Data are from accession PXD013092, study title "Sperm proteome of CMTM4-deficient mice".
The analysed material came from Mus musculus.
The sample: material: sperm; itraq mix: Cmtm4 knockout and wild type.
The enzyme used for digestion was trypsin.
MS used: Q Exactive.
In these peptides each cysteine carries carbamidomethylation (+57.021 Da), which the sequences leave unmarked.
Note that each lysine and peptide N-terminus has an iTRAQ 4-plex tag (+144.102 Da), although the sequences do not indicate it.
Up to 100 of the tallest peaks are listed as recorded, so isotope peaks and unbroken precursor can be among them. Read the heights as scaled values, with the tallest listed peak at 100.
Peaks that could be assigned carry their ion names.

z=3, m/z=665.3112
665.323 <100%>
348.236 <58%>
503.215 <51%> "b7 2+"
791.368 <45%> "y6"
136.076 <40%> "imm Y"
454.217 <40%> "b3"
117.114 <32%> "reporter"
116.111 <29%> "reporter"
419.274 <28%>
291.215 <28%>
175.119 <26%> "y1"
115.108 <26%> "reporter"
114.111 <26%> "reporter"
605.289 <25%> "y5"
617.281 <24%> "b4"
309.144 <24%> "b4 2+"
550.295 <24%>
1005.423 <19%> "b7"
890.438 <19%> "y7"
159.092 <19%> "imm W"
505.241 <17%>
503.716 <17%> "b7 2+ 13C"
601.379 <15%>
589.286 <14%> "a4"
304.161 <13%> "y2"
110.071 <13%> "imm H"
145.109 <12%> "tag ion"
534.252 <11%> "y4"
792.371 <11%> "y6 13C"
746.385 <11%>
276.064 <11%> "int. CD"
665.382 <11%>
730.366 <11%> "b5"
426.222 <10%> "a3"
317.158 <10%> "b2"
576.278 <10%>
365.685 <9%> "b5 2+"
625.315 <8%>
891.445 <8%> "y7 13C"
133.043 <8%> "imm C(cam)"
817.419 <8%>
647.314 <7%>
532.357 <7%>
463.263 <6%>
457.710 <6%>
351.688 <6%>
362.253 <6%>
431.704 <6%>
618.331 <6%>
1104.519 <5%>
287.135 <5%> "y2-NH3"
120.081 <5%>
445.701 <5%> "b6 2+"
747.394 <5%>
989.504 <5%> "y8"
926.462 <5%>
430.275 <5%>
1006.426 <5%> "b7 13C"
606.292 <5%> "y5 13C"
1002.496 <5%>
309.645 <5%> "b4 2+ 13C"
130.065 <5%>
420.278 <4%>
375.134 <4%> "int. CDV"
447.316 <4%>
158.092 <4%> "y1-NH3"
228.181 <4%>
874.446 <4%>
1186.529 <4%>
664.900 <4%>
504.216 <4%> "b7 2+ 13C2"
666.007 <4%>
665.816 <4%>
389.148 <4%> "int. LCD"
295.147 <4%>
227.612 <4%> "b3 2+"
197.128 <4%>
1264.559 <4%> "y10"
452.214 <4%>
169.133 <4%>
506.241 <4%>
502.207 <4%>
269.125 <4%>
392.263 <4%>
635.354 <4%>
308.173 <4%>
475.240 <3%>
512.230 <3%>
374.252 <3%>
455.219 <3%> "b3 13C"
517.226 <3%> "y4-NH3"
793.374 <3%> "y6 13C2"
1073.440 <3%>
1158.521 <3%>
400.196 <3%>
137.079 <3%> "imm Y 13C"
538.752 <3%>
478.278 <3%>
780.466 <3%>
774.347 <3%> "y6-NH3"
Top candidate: GDHYLCDVVWATEER [99%]
Mods: only the fixed ones
Elemental formula: C84[13C]3H128N23[15N]O28S
Theoretical neutral mass: 1992.9122 Da
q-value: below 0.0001
Taxon: Mus musculus
Measured neutral mass: 1992.912 Da
Residues whose order the peaks leave open: G1-D2, T12-E13